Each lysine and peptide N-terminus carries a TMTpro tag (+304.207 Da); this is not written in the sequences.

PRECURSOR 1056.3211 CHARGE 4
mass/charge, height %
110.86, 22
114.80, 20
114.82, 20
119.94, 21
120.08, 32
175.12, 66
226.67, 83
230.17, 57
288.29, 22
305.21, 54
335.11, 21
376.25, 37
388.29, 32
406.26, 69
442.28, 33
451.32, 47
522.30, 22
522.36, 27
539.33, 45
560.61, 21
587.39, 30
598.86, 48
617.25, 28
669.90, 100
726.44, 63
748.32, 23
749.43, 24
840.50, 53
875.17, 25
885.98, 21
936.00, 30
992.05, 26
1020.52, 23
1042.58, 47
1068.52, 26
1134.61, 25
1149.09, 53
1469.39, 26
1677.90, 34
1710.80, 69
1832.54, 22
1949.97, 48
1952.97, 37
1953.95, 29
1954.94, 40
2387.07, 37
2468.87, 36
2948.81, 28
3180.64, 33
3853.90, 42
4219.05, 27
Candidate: SLKSGDAAIVEM[Oxidation]VPGKPMCVESFSQYPPLGR [highly likely]
Molecular formula: C169[13C]21H308N40[15N]6O54S3
Calculated mass: 4221.2458 Da
Precursor error: +2.3 ppm
Bonds covered: 9 of 30
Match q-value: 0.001
From protein: Elongation factor 1-alpha 2 (EEF1A2, Q05639)
Position in protein: 393-423
Organism: Homo sapiens
Peak identities:
| m/z | ion |
|---|---|
| 175.12 | y1 |
| 442.28 | y4 |
| 539.33 | y5 |
| 1710.80 | y15 |
| 1149.09 | y18^2 |
| 598.86 | b6^2 |
| 669.90 | b8^2 |
| 726.44 | b9^2 |
| 840.50 | b11^2 |
| 522.30 | y5-17 |
| 587.39 | internal-PGK |
| 120.08 | imm. F |
| 305.21 | intact tag |

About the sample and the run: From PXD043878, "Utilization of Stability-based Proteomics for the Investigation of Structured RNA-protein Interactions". Organism of origin: Homo sapiens. Recorded for this sample: strain: LNCaP; material: nuclear lysate. Digestion enzyme: trypsin. Recorded with HCD fragmentation (instrument: Orbitrap Exploris 480).